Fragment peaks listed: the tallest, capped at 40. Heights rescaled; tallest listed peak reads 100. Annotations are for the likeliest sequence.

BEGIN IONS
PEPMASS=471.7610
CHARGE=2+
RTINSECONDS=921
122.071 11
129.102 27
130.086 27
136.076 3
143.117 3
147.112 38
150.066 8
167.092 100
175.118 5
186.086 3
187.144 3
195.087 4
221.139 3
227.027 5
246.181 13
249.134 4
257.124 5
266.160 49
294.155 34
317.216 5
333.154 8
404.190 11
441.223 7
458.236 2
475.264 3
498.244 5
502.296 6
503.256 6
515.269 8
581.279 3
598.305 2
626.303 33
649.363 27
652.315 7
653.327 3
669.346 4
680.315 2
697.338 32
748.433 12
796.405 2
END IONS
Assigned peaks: 167.092 [a1] | 266.160 [a2] | 147.112 [y1] | 294.155 [b2] | 626.303 [b5] | 697.338 [b6] | 130.086 [y1-NH3] | 649.363 [y6] | 129.102 [y1-H2O] | 246.181 [y2] | 748.433 [y7] | 404.190 [int(FGQA)] | 333.154 [int(FGQ)] | 441.223 [b3] | 502.296 [y5] | 317.216 [y3] | 257.124 [int(GQA)] | 498.244 [b4] | 669.346 [a6] | 195.087 [b1] | 186.086 [int(GQ)] | 598.305 [a5] | 680.315 [b6-NH3] | 796.405 [b7]
Hits:
#1 (+57.02)-HVFGQAVK [0.70]
#2 H(+57.02)VFGQAVK [0.20]
Too few site-determining ions to place the modification firmly.
Protein match: Coronin-1C (CORO1C, Q9ULV4) | Location: 12-19 | Taxon: Homo sapiens | Precursor neutral mass: 941.507 Da

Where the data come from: The material is from Homo sapiens. The sample: strain: HepG2-NTCP-K7; material: cell extract; time: 5 min; extract: streptavidin bead pull-down, urea elution. Digestion of the proteins employed trypsin. The measurements used Orbitrap Exploris 480 as the mass spectrometer and HCD for fragmentation.